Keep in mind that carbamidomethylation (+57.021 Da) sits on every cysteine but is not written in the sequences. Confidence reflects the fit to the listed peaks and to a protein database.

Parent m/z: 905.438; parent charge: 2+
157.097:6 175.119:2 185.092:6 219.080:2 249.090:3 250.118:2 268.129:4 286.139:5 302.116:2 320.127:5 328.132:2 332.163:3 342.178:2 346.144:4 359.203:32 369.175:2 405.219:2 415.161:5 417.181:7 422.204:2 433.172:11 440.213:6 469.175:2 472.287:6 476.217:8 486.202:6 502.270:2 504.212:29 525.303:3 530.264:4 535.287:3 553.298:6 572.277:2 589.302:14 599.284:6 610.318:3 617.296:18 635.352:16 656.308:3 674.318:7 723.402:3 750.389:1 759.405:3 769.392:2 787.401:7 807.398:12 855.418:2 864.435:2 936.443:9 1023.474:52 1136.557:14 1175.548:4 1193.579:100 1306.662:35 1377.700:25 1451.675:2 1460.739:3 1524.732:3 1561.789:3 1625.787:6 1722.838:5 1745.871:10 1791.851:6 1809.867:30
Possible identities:
* SPTM[Oxidation]AIGISEGDYLPSR (confidence 99%)
Modifications: oxidation on M4
Theoretical neutral mass: 1808.8615 Da
Explained intensity: 93%
Bonds covered: 14 of 16
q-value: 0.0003
Stretches of unproven order: G11-D12, P15-S16
Ions assigned: y1 +R at 175.119, y3 +PS at 359.203, y4 +L at 472.287, y5 +Y at 635.352, y7 +GD at 807.398, y8 +E at 936.443, y9 +S at 1023.474, y10 +I at 1136.557, y11 +G at 1193.579, y12 +I at 1306.662, y13 +A at 1377.700, y14 +M[Oxidation] at 1524.732, y15 +T at 1625.787, y16 +P at 1722.838, b2 +SP at 185.092, b3 +T at 286.139, b4 +M[Oxidation] at 433.172, b5 +A at 504.212, b6 +I at 617.296, b7 +G at 674.318, b8 +I at 787.401, b14 at 1451.675, y3-NH3 at 342.178, y14-CH4SO at 1460.739, y15-CH4SO at 1561.789, b3-H2O at 268.129, b4-CH4SO at 369.175, b4-H2O at 415.161, b5-CH4SO at 440.213, b5-H2O at 486.202, b6-CH4SO at 553.298, b6-H2O at 599.284, b7-CH4SO at 610.318, b7-H2O at 656.308, b8-CH4SO at 723.402, b8-H2O at 769.392, a2 at 157.097, a5 at 476.217, a6 at 589.302, a8 at 759.405, precursor at 1809.867, M[Oxidation]A internal at 219.080, TM[Oxidation] internal at 249.090, TM[Oxidation]A-H2O internal at 302.116, TM[Oxidation]A internal at 320.127, PTM[Oxidation]-H2O internal at 328.132, M[Oxidation]AI internal at 332.163, PTM[Oxidation] internal at 346.144, PTM[Oxidation]A internal at 417.181, PTM[Oxidation]AI internal at 530.264

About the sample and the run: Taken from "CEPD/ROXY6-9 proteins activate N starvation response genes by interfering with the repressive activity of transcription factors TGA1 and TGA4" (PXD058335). Taxon: Arabidopsis thaliana. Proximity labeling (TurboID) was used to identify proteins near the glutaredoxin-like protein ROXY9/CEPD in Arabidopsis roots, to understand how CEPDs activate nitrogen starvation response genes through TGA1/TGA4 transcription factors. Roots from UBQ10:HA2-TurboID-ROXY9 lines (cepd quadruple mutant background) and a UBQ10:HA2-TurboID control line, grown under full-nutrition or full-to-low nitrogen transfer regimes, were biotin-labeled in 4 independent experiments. Sample conditions: strain: Col-0; material: root; treatment: biotin 150 µM, 1 h; extract: streptavidin pull-down of biotinylated proteins. The digestion used trypsin. Instrument for these spectra: Q Exactive HF. The software merged each recognised isotope cluster into one peak at charge 1.